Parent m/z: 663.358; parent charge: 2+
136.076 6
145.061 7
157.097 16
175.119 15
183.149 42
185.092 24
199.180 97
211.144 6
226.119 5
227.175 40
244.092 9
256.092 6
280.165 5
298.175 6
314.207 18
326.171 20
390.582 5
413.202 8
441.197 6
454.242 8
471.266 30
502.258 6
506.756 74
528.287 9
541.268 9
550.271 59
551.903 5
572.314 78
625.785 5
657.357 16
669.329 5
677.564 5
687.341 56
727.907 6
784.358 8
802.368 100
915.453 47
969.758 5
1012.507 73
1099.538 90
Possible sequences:
1. IISPIDDTPAQR | very strong
Theoretical neutral mass: 1324.6987 Da
Share of listed intensity explained: 91%
Bonds covered: 8 of 11
Residues the ladder does not order: P9-Q11
Fragment annotation:
136.076 6 unassigned
145.061 7 unassigned
157.097 16 int. SP-CO
175.119 15 y1
183.149 42 int. PI-CO
185.092 24 int. SP
199.180 97 a2
211.144 6 int. PI
226.119 5 unassigned
227.175 40 b2
244.092 9 unassigned
256.092 6 unassigned
280.165 5 int. ISP-H2O
298.175 6 int. ISP
314.207 18 b3
326.171 20 int. PID
390.582 5 unassigned
413.202 8 int. SPID
441.197 6 int. PIDD
454.242 8 y4-NH3
471.266 30 y4
502.258 6 unassigned
506.756 74 y9^2+
528.287 9 unassigned
541.268 9 y10-H2O^2+
550.271 59 y10^2+
551.903 5 unassigned
572.314 78 y5
625.785 5 unassigned
657.357 16 unassigned
669.329 5 y6-H2O
677.564 5 unassigned
687.341 56 y6
727.907 6 unassigned
784.358 8 y7-H2O
802.368 100 y7
915.453 47 y8
969.758 5 unassigned
1012.507 73 y9
1099.538 90 y10

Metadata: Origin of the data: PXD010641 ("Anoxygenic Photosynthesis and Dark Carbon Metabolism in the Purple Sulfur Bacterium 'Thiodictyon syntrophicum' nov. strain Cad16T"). Species: Candidatus Thiodictyon syntrophicum str. Cad16. Conditions of this sample: strain: Cad16T; genome: GCA_002813775.1; material: cells from in situ dialysis bag culture; medium: autotrophic Pfennig's medium II; setting: Lake Cadagno chemocline, in situ. Proteolysis: trypsin. MS/MS on Q Exactive, fragmentation by HCD.